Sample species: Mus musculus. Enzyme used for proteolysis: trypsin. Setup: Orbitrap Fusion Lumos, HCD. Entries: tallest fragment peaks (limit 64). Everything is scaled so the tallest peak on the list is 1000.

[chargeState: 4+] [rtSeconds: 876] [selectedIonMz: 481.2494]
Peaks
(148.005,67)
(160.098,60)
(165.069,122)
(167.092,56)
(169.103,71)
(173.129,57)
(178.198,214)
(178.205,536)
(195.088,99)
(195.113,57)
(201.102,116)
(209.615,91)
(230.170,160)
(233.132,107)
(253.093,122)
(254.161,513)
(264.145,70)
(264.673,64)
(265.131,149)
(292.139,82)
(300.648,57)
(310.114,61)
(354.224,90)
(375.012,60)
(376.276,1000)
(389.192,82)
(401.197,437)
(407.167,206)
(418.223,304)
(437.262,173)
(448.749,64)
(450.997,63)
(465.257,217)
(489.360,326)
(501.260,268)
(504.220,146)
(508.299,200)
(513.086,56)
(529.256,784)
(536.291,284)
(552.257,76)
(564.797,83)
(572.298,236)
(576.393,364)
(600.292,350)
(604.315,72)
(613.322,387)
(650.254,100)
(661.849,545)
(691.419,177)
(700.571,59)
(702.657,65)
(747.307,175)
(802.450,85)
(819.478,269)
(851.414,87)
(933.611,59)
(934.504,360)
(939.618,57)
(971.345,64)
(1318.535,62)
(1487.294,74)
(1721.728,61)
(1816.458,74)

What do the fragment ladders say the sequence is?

The 4+ precursor ion, m/z 481.2494, has neutral mass 1920.968 Da.

Here is the y series, read from the C-terminus and starting from water plus a proton (19.018):
y1 376.276: +357.258 = K(+229.16)
y2 489.360: +113.084 = L/I
y3 576.393: +87.033 = S
y4 691.419: +115.026 = D
y5 819.478: +128.059 = Q
y6 934.504: +115.026 = D
Remainder from the last y ion to MH+: 987.47 = a gap that this step does not resolve

With a proton (1.007) as the starting point, the b ladder from the N-terminus reads:
b2 254.161: +253.154 = a gap consistent with P + R
b3 401.197: +147.036 = M(+15.99)
b4 529.256: +128.059 = Q
b5 600.292: +71.036 = A
b? 851.414: +251.122 = a gap that this step does not resolve

From b 851.414, y 934.504 and the neutral mass: 137.07 = H

Combined: [gap 253.154]M(ox)QA[gap 251.122]HDQDSLK(tmt). These steps give only the mass of each gap. Each L may be isoleucine.

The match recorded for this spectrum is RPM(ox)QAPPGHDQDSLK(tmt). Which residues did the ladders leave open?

Gap 253.154 -> RP (253.154)
Gap 251.122 -> PPG (251.127)
Calculated mass 1920.968 Da; observed 1920.968 Da.

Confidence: good
Marked peaks: 376.276 is y1 | 489.360 is y2 | 576.393 is y3 | 691.419 is y4 | 819.478 is y5 | 934.504 is y6 | 536.291 is y7 2+ | 564.797 is y8 2+ | 613.322 is y9 2+ | 661.849 is y10 2+ | 254.161 is b2 | 401.197 is b3 | 201.102 is b3 2+ | 529.256 is b4 | 265.131 is b4 2+ | 600.292 is b5 | 300.648 is b5 2+ | 851.414 is b8 | 552.257 is b10 2+ | 802.450 is y5-NH3 | 604.315 is y9-H2O 2+ | 465.257 is b4-CH4SO | 292.139 is b5-NH3 2+ | 389.192 is b7-NH3 2+ | 501.260 is a4 | 572.298 is a5 | 167.092 is internal GH-CO | 195.088 is internal GH | 195.113 is internal PP | 253.093 is internal HD | 310.114 is internal GHD | 407.167 is internal PGHD | 504.220 is internal PPGHD | 650.254 is internal PGHDQD | 230.170 is whole tag